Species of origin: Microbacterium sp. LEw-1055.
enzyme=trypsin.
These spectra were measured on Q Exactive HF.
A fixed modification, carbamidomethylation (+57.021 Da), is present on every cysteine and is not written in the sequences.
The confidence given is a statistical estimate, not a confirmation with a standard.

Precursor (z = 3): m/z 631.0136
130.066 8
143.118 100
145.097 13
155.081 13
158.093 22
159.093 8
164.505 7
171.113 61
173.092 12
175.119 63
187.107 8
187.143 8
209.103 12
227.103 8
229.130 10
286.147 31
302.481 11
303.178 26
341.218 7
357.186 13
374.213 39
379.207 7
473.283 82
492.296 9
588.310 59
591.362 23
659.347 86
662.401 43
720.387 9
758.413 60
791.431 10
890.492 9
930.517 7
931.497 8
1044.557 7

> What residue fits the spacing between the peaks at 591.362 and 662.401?
Measured gap 71.039 versus residue mass 71.037: a match to alanine (A).

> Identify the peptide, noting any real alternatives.
#1 AVLGLHAPMATAVADVAGAR (firm)

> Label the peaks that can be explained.
a2 143.12, internal-AT-CO 145.10, internal-AT-H2O 155.08, y1-NH3 158.09, b2 171.11, internal-AT 173.09, y1 175.12, internal-HA 209.10, y2-NH3 229.13, y3 303.18, b4 341.22, y4-NH3 357.19, y4 374.21, internal-GLHA 379.21, y5 473.28, y6 588.31, b6 591.36, y7 659.35, b7 662.40, y8 758.41, b9 890.49, b11-H2O 1044.56

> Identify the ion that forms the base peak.
Peak m/z 143.118 -> a2: the first 2 residues (AV), charge 1+, minus CO.

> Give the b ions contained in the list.
b2, b4, b6, b7 and b9.